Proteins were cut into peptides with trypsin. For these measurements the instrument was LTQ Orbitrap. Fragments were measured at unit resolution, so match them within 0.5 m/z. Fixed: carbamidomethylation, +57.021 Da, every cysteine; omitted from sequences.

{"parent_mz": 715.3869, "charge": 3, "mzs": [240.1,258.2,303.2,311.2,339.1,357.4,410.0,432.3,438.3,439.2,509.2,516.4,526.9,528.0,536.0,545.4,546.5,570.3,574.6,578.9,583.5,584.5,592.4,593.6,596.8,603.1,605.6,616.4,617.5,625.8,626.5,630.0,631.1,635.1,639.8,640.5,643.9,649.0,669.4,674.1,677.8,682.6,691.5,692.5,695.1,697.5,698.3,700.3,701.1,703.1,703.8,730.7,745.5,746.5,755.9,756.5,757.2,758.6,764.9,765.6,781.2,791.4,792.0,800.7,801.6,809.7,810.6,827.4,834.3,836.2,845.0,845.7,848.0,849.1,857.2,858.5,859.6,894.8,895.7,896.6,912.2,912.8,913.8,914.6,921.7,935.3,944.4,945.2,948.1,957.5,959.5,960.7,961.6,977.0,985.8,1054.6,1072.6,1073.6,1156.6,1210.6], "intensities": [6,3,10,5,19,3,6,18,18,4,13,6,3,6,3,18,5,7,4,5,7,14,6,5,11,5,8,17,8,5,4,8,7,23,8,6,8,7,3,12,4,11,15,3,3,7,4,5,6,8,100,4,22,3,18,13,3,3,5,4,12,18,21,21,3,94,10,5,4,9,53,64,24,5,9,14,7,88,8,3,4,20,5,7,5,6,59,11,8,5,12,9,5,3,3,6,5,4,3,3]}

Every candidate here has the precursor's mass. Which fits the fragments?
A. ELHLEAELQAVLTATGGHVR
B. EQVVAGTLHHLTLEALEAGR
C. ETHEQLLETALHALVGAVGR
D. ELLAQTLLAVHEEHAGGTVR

B (EQVVAGTLHHLTLEALEAGR). Matching b and y ions: 9 for A, 30 for B, 3 for C and 7 for D.

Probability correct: 0.99
Fragment annotation: b2-H2O at 240.1, b2 at 258.2, y3 at 303.2, y4 at 432.3, b4-H2O at 438.3, b4-H2O iso1 at 439.2, y5 at 545.4, y5 iso1 at 546.5, b11-H2O++ or b6 at 584.5, y11++ at 605.6, y6 at 616.4, y6 iso1 at 617.5, b12-H2O++ at 635.1, b12++ at 643.9, y12++ at 674.1, b13-H2O++ at 691.5, y7 at 745.5, y7 iso1 at 746.5, y14++ at 781.2, b15++ or y15-H2O++ at 800.7, y15++ at 809.7, y16-H2O++ at 836.2, y16++ at 845.0, b16-H2O++ at 848.0, b16++ at 857.2, y8 at 858.5, y8 iso1 at 859.6, y17++ at 894.8, b17-H2O++ at 912.8, b17++ at 921.7, y18++ at 944.4, b18-H2O++ at 948.1, y9 at 959.5, y9 iso1 at 960.7